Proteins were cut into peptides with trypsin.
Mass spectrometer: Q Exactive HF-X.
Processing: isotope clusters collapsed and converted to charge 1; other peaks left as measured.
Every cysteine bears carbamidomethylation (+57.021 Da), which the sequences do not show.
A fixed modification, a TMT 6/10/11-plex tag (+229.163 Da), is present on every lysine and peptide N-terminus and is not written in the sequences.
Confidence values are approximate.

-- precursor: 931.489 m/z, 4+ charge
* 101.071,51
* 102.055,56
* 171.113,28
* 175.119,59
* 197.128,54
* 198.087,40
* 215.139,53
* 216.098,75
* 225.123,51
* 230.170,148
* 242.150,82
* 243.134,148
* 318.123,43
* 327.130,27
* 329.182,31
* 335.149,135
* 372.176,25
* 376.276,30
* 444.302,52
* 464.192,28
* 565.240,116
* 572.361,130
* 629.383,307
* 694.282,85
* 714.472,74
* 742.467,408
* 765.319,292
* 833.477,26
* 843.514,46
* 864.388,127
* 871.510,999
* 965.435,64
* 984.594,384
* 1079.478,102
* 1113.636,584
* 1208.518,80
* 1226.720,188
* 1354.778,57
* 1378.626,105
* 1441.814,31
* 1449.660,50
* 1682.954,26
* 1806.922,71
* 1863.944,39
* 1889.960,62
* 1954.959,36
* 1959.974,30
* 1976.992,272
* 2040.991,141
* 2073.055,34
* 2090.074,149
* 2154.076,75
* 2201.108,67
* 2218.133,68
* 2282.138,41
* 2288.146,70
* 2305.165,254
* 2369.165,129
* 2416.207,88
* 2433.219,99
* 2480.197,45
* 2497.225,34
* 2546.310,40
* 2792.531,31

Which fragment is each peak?
175.119 [y1 +R], 335.149 [y2 +C], 464.192 [y3 +E], 565.240 [y4 +T], 694.282 [y5 +E], 765.319 [y6 +A], 864.388 [y7 +V], 965.435 [y8 +T], 1079.478 [y9 +N], 1208.518 [y10 +E], 1378.626 [y12 +GL], 1449.660 [y13 +A], 1806.922 [y14 +K], 2040.991 [y16 +SM[Oxidation]], 2154.076 [y17 +L], 2282.138 [y18 +Q], 2369.165 [y19 +S], 2497.225 [y20 +Q], 444.302 [b2 +TL], 572.361 [b3 +Q], 629.383 [b4 +G], 742.467 [b5 +L], 871.510 [b6 +E], 984.594 [b7 +I], 1113.636 [b8 +E], 1226.720 [b9 +L], 1354.778 [b10 +Q], 1441.814 [b11 +S], 1682.954 [b13 +QL], 318.123 [y2-NH3], 1889.960 [y15-CH4SO], 1976.992 [y16-CH4SO], 2090.074 [y17-CH4SO], 2218.133 [y18-CH4SO], 2305.165 [y19-CH4SO], 2433.219 [y20-CH4SO], 2480.197 [y20-NH3], 2546.310 [y21-CH4SO], 714.472 [a5], 843.514 [a6], 171.113 [internal GL], 198.087 [internal QS-H2O], 215.139 [internal LE-CO], 216.098 [internal QS], 225.123 [internal LE-H2O], 242.150 [internal LQ], 243.134 [internal LE], 329.182 [internal LQS], 372.176 [internal EIE], 101.071 [Q immonium], 102.055 [E immonium], 230.170 [whole tag]

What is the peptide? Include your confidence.
1) TLQGLEIELQSQLSM[Oxidation]KAGLENTVAETECR, confident, 99%

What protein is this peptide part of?
Keratin, type I cytoskeletal 13 (KRT13, P13646), residues 327 to 355.

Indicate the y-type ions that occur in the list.
y1, y2, y3, y4, y5, y6, y7, y8, y9, y10, y12, y13, y14, y16, y17, y18, y19 and y20.

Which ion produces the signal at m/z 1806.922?
The ion observed at m/z 1806.922 is y14. It represents the last 14 residues (KAGLENTVAETECR), charge 1+.